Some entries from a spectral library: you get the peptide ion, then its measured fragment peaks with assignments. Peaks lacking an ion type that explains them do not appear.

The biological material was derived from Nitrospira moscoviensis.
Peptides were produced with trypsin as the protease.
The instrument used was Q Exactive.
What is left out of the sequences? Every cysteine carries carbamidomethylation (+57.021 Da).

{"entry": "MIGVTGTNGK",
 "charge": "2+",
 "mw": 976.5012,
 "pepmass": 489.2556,
 "peaks": [[72.079, 217, "imm V"], [84.081, 122, "imm K-NH3"], [86.097, 323, "imm L/I"], [104.053, 351, "imm M"], [129.102, 279, "y1-H2O"], [147.113, 90, "y1"], [217.136, 1000, "a2"], [245.130, 124, "b2"], [302.152, 156, "b3"], [318.176, 67, "y3"], [476.240, 123, "y5"], [559.272, 70, "y6-H2O"], [577.288, 174, "y6"], [716.358, 65, "y8-NH3"], [733.374, 208, "y8"]]}
Chance of being right: 0.99

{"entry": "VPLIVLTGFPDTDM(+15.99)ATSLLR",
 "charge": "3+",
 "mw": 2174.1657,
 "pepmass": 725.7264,
 "peaks": [[158.091, 102, "y1-NH3"], [169.133, 205, "a2"], [173.128, 236, "SL-CO internal"], [175.118, 688, "y1"], [183.149, 300, "PL-CO internal"], [185.091, 275, "PD-CO internal"], [185.164, 117, "IV-CO internal"], [197.128, 409, "b2"], [199.179, 153, "LI-CO internal"], [201.123, 267, "SL internal"], [211.143, 586, "PL internal"], [213.086, 829, "PD internal"], [213.158, 162, "IV internal"], [227.175, 155, "LI internal"], [263.069, 106, "DM(+15.99) internal"], [271.175, 127, "y2-NH3"], [288.202, 247, "y2"], [296.125, 122, "PDT-H2O internal"], [306.145, 107, "TGF internal"], [310.211, 550, "b3"], [314.132, 250, "PDT internal"], [324.227, 669, "PLI internal"], [395.300, 408, "a4"], [401.286, 168, "y3"], [423.295, 977, "b4"], [429.159, 431, "PDTD internal"], [488.318, 467, "y4"], [494.369, 132, "a5"], [522.362, 395, "b5"], [536.379, 261, "PLIVL internal"], [586.300, 142, "y11-CH4SO 2+"], [589.364, 928, "y5"], [609.293, 326, "y11-H2O 2+"], [618.297, 492, "y11 2+"], [635.449, 164, "b6"], [660.402, 1000, "y6"], [743.437, 597, "y7-CH4SO"], [793.518, 179, "b8"], [807.434, 280, "y7"], [858.465, 405, "y8-CH4SO"], [922.462, 181, "y8"], [940.584, 182, "b9"], [959.515, 435, "y9-CH4SO"], [1023.508, 238, "y9"], [1074.545, 275, "y10-CH4SO"], [1171.589, 493, "y11-CH4SO"], [1217.578, 158, "y11-H2O"]]}
Chance of being right: 0.99

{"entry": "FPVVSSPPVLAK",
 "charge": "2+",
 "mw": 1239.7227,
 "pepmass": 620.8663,
 "peaks": [[86.097, 1000, "imm L/I"], [120.080, 663, "imm F"], [129.102, 377, "y1-H2O"], [130.086, 191, "y1-NH3"], [147.112, 326, "y1"], [200.139, 83, "y2-H2O"], [201.122, 124, "y2-NH3"], [217.133, 489, "a2"], [218.150, 141, "y2"], [245.127, 601, "b2"], [294.179, 164, "PPV internal"], [344.193, 132, "b3"], [624.404, 424, "y6"], [798.459, 252, "y8"], [897.527, 373, "y9"], [996.586, 149, "y10"]]}
Chance of being right: 0.99